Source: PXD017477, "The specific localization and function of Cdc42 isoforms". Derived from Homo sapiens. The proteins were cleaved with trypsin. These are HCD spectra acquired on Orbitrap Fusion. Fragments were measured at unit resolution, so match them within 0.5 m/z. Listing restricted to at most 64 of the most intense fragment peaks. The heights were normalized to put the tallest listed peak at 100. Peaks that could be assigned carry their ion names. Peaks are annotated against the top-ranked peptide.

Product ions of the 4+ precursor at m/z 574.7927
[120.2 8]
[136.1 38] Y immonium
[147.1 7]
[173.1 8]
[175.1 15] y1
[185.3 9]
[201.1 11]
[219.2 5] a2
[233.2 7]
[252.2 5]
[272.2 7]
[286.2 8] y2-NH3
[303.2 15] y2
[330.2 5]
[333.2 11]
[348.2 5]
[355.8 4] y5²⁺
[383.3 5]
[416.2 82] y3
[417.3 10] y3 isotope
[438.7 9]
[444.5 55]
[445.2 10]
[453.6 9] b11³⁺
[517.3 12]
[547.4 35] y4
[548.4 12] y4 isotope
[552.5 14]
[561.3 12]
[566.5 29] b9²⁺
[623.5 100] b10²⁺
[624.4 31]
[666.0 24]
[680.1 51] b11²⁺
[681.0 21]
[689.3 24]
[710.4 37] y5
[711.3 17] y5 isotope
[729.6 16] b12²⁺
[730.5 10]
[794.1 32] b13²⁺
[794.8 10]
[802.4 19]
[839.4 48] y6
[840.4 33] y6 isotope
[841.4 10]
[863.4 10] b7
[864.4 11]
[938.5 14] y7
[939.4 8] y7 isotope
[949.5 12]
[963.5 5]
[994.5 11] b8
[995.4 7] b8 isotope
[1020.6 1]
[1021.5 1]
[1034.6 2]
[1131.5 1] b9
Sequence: MDRLLPHMHNIVEYMLQR
Estimated confidence: 99%
Precursor error: -0.9 ppm
Explained intensity: 63%
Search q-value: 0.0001
Source protein: Transportin-1 (TNPO1, Q92973)
Location: 255-272
Protein's organism: Homo sapiens
Observed mass: 2295.142 Da
Order not shown by the fragments: M1-H7